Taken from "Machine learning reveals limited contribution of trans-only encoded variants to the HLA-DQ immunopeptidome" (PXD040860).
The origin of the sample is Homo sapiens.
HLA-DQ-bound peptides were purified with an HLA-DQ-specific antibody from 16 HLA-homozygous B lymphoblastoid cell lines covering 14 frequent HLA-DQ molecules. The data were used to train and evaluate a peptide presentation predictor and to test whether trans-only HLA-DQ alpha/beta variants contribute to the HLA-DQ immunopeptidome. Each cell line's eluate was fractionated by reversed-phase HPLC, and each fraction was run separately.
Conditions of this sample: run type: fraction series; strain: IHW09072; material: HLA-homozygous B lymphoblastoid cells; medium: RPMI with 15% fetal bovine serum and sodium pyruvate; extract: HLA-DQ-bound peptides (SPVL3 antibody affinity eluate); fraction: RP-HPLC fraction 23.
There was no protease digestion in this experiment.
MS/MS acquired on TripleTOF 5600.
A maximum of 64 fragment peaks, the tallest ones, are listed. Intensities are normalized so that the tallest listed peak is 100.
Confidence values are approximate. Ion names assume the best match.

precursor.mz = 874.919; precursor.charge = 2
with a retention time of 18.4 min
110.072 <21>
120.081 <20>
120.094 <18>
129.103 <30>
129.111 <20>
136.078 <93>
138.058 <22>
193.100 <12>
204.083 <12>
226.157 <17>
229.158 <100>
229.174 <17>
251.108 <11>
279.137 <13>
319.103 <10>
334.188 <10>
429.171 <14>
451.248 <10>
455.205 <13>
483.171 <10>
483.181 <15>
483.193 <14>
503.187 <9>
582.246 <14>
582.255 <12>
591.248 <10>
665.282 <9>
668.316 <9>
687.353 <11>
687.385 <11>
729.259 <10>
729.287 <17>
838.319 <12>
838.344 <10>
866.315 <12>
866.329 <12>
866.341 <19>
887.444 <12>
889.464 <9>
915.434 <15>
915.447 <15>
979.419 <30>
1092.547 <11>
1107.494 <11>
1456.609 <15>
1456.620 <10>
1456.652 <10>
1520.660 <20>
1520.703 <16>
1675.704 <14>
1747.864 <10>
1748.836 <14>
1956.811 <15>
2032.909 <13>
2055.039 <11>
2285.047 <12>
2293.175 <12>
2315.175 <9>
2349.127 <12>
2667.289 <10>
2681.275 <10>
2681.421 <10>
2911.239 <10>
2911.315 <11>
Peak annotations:
m/z 110.072: imm. H
m/z 229.158: y(2)
m/z 429.171: internal QNAD
m/z 483.181: b(4)
m/z 582.255: b(5)
m/z 665.282: b(6)-CH4SO
m/z 729.287: b(6)
m/z 838.344: a(7)
m/z 866.341: b(7)
m/z 979.419: b(8)
m/z 1520.660: b(13)
Matches:
1. TEDHVM[+15.9949]HLLQNADPL, fairly confident, 90%
Elemental formula: C74H117N21O26S
Monoisotopic mass: 1747.8199 Da
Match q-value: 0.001
Protein: HLA class II histocompatibility antigen gamma chain (CD74, P04233)
Residues: 138-152
Organism: Homo sapiens